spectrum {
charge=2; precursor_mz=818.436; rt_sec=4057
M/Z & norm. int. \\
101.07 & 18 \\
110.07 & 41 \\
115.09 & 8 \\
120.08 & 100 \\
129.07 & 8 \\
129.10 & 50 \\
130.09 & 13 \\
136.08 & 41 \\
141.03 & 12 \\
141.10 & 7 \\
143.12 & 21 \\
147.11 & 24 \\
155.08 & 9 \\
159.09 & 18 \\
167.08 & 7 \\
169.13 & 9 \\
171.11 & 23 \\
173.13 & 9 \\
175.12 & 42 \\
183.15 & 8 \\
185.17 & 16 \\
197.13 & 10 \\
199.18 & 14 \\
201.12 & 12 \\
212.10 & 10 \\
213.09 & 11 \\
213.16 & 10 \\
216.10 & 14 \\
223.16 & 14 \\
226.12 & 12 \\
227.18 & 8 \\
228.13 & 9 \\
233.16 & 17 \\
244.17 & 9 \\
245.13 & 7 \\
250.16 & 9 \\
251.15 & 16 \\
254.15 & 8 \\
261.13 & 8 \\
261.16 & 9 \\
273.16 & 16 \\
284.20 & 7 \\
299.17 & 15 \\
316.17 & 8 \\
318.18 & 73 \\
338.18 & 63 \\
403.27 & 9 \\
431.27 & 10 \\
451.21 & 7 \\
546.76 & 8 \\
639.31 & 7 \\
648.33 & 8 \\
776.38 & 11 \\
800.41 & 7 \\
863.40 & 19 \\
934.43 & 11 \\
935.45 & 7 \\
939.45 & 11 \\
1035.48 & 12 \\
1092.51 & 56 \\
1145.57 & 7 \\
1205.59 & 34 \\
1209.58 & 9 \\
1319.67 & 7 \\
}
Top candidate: GLFILGTASHSVDYR
Match confidence: highly likely, 90%
Elemental formula: C74H114N20O22 | Calculated monoisotopic mass: 1634.8417 Da | Protein match: FAD-dependent oxidoreductase domain-containing protein 2 (FOXRED2, Q8IWF2) | Organism: Homo sapiens | Precursor neutral mass: 1634.857 Da | Stretches of unproven order: G1-L2, S9-H10, S11-D13
Marked peaks: 120.08 (imm(F)); 318.18 (b3); 338.18 (y2); 1092.51 (y10); 175.12 (y1); 110.07 (imm(H)); 136.08 (imm(Y)); 1205.59 (y11); 171.11 (b2); 143.12 (a2); 863.40 (y7); 233.16 (int. LF-CO); 199.18 (int. IL-CO); 1035.48 (y9); 934.43 (y8); 431.27 (b4); 403.27 (a4); 261.16 (int. LF); 227.18 (int. IL); 546.76 (y10++); 284.20 (int. ILG); 639.31 (y5)

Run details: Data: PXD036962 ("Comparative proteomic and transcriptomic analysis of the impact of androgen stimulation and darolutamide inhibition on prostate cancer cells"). The sample material stems from Homo sapiens. Proteolysis: trypsin. The instrument in this experiment was Q Exactive Plus; ions were fragmented by HCD.